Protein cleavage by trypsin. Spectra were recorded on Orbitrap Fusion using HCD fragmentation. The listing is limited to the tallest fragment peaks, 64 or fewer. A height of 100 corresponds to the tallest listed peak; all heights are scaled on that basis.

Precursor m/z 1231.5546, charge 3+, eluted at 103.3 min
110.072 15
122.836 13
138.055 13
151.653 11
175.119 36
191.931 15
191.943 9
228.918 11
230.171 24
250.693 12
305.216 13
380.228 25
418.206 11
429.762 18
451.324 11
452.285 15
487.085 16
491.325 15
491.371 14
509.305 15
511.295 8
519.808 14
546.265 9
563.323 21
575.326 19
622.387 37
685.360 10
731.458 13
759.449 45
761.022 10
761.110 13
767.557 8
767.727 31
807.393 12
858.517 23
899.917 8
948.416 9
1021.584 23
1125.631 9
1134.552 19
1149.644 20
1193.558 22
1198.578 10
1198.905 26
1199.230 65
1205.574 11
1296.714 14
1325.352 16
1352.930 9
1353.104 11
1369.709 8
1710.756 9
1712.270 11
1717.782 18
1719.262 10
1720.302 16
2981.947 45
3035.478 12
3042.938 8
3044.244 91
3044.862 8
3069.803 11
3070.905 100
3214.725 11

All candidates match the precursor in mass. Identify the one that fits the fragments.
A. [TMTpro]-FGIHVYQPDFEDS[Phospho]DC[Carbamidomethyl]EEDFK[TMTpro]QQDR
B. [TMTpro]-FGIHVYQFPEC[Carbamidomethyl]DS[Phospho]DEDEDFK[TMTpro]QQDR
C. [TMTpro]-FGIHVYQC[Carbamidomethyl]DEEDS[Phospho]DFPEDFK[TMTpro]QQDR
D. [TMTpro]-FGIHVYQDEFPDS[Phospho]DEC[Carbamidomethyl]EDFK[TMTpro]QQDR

B, sequence [TMTpro]-FGIHVYQFPEC[Carbamidomethyl]DS[Phospho]DEDEDFK[TMTpro]QQDR. b and y ions matched in the spectrum: 18 for A, 21 for B, 19 for C and 18 for D.

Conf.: very high, 99%
Identified fragments: 110.072 immonium H, 175.119 y1, 305.216 whole tag, 380.228 b4++, 418.206 y3, 429.762 b5++, 452.285 b1, 509.305 b2, 511.295 b6++, 546.265 y4, 563.323 y6++, 575.326 b7++, 622.387 b3, 685.360 y8++, 731.458 a4, 759.449 b4, 807.393 y10++, 858.517 b5, 948.416 y12++, 1021.584 b6, 1125.631 y6, 1149.644 b7, 1198.905 p-H3PO4+++, 1199.230 p-H3PO4+++ iso1, 1296.714 b8, 1369.709 y8